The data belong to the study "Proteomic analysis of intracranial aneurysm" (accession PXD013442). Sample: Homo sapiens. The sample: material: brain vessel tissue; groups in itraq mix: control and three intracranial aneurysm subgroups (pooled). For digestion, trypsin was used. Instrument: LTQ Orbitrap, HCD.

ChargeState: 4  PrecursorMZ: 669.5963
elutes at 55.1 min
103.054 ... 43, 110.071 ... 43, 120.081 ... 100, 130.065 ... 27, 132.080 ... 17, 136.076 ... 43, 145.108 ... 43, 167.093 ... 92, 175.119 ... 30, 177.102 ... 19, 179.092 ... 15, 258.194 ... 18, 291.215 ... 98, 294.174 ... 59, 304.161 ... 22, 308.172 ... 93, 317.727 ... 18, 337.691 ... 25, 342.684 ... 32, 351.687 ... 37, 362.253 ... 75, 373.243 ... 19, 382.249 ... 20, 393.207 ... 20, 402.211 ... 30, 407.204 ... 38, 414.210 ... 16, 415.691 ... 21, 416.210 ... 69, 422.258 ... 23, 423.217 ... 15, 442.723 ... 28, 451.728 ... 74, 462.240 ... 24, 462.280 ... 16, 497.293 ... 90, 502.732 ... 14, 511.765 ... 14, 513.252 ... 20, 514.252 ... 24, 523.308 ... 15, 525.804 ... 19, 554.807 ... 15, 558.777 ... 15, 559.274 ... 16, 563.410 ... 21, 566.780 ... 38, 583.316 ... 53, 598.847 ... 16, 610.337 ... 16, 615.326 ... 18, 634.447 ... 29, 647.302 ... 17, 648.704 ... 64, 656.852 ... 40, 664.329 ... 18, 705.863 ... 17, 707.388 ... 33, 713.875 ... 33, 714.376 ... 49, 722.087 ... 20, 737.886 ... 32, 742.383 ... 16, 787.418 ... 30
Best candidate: (itraq4)-LYH(cam)SEAFTVNFGDTEEAK(itraq4)K(itraq4)
ID confidence: 75%
Next best: none
Measured neutral mass: 2674.356 Da
Peak annotations:
m/z 291.22: y1 +K(itraq4)
m/z 563.41: y2 +K(itraq4)
m/z 634.45: y3 +A
m/z 317.73: y3^2+
m/z 382.25: y4^2+ +E
m/z 497.29: y6^2+ +TE
m/z 554.81: y7^2+ +D
m/z 583.32: y8^2+ +G
m/z 656.85: y9^2+ +F
m/z 713.88: y10^2+ +N
m/z 258.19: b1 +(itraq4)-L
m/z 308.17: b3^2+ +YH(cam)
m/z 351.69: b4^2+ +S
m/z 416.21: b5^2+ +E
m/z 451.73: b6^2+ +A
m/z 373.24: y4-H2O^2+
m/z 342.68: b4-H2O^2+
m/z 407.20: b5-H2O^2+
m/z 442.72: b6-H2O^2+
m/z 566.78: b8-H2O^2+
m/z 110.07: imm H
m/z 120.08: imm F
m/z 136.08: imm Y
m/z 145.11: whole tag
m/z 714.38: y10^2+ 13C